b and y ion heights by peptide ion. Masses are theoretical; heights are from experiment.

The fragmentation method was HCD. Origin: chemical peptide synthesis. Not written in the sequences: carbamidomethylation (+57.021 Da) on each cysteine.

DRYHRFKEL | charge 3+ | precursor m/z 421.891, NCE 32
502.265[100] b7++
132.102[44] y1+
566.786[41] b8++
364.683[29] b5++
438.217[19] b6++
272.135[13] b2+
572.258[12] b4+
415.238[9] y6++
875.427[6] b6+
692.409[5] y5+
286.632[3] b4++
435.199[3] b3+
496.769[3] y7++

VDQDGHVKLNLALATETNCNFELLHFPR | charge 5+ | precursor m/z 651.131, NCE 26
666.830[100] y10++
645.844[83] b12++
723.851[81] y11++
774.375[75] y12++
702.386[57] b13++
737.904[57] b14++
586.814[56] y9++
556.299[53] y4+
788.428[47] b15++
419.240[44] y3+
272.172[42] y2+
529.793[34] y8++
175.119[26] y1+
889.420[25] y14++
215.103[25] b2+
610.325[24] b11++
867.460[22] y22+++
516.586[22] y12+++
669.383[19] y5+
444.889[18] y10+++
838.896[17] y13++
278.653[17] y4++
852.949[16] b16++
981.481[15] y16++
492.272[15] b14+++
430.898[11] b12+++
482.903[10] y11+++
456.259[8] y7++
343.161[7] b3+
391.737[7] y6++

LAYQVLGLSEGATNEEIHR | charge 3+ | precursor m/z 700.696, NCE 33
1026.496[100] y9+
1242.571[73] y11+
898.438[69] y7+
763.384[61] y14++
185.128[56] b2+
175.119[55] y1+
797.390[51] y6+
706.842[49] y13++
312.178[49] y2+
621.789[49] y11++
1155.539[37] y10+
1412.676[36] y13+
812.918[31] y15++
969.475[31] y8+
476.250[30] b4+
575.319[27] b5+
683.347[26] y5+
513.752[24] y9++
348.192[23] b3+
425.262[21] y3+
578.273[17] y10++
678.331[17] y12++
1525.760[16] y14+
1355.655[12] y12+
485.241[12] y8++
876.947[11] y16++
449.723[11] y7++
688.403[11] b6+
745.424[10] b7+

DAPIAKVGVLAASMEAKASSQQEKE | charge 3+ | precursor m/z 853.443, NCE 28
932.459[100] y18++
981.994[58] y19++
1081.560[56] y21++
1046.041[54] y20++
284.124[47] b3+
906.416[43] y8+
835.379[42] y7+
468.245[41] b5+
695.409[35] b7+
276.155[33] y2+
397.208[32] b4+
1142.086[26] b23++
1034.511[22] y9+
148.060[20] y1+
187.071[19] b2+
1105.548[18] y10+
854.415[18] y16++
726.835[16] y13++
553.278[15] y10++
862.474[15] b18++
405.198[15] y3+
683.319[15] y12++
1138.102[14] y22++
752.430[12] b8+
597.348[12] b13++